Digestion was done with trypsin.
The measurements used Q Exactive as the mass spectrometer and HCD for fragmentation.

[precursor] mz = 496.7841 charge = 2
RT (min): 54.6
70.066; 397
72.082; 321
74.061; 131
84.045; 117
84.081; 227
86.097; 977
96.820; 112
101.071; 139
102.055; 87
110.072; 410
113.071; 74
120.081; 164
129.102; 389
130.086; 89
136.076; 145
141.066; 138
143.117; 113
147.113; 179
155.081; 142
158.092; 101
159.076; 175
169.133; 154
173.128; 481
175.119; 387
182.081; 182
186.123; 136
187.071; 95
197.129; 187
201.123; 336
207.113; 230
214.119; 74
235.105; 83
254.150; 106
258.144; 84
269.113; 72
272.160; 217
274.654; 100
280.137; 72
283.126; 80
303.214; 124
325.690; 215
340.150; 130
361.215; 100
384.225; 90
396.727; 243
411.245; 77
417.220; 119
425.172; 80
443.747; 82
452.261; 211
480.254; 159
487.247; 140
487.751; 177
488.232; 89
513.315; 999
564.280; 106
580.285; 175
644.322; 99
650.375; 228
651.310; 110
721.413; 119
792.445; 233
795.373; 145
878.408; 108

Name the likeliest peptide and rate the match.
SLAAHPGLAR, probability 99%

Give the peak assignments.
70.066: imm(P) | 86.097: imm(L/I) | 110.072: imm(H) | 155.081: internal PG | 158.092: y_1-17 | 173.128: a_2 | 175.119: y_1 | 201.123: b_2 | 254.150: b_3-18 | 272.160: b_3 | 325.690: y_6^2+ | 396.727: y_8^2+ | 452.261: a_5 | 480.254: b_5 | 513.315: y_5 | 650.375: y_6 | 721.413: y_7 | 792.445: y_8

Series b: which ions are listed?
b2, b3 and b5.

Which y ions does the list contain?
y1, y5, y6, y7 and y8.